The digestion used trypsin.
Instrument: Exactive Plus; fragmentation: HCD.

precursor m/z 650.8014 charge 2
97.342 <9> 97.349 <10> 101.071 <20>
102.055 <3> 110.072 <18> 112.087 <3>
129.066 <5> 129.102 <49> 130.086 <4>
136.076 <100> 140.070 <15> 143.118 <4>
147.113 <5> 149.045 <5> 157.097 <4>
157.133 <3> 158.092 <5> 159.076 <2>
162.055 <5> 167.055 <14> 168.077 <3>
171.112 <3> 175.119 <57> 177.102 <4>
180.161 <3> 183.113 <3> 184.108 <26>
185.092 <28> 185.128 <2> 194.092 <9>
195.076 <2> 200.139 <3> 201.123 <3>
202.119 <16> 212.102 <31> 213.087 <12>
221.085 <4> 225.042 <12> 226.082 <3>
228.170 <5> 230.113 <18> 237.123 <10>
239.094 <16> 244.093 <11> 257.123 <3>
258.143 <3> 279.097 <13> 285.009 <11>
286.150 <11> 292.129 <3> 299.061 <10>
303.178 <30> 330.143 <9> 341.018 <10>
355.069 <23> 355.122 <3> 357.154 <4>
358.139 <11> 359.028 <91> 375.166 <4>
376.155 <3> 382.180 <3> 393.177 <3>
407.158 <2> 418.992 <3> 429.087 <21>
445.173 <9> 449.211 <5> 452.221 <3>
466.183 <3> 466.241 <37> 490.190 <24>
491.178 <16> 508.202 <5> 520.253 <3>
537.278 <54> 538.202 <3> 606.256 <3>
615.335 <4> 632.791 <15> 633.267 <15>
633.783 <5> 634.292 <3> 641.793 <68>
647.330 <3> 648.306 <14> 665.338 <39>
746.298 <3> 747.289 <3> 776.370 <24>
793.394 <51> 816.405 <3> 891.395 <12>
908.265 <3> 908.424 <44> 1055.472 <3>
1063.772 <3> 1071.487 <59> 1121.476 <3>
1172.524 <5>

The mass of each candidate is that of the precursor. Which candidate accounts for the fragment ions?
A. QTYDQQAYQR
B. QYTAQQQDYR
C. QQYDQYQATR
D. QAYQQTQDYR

Option A, QTYDQQAYQR. Count of matched b and y ions: 12 for A, 5 for B, 3 for C and 2 for D.

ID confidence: very high
Peak assignments:
imm(Y)	136.076
parent-H2O^2	641.793
y8	1071.487
y1	175.119
y4	537.278
y6	793.394
y7	908.424
y5	665.338
y3	466.241
b2-H2O	212.102
y2	303.178
y6-NH3	776.370
b4-H2O	490.190
a1	101.071
b2	230.113
b4-NH3	491.178
a2	202.119
y5-NH3	648.306
int YD	279.097
b2-NH3	213.087
y7-NH3	891.395
y2-NH3	286.150
int DQ	244.093
y1-NH3	158.092
y9	1172.524
b4	508.202
y3-NH3	449.211
b3-H2O	375.166
b6-NH3	747.289
int YQ	292.129
y4-NH3	520.253
b3	393.177
imm(R-NH3)	112.087
int QQ	257.123
b3-NH3	376.155
int YDQ	407.158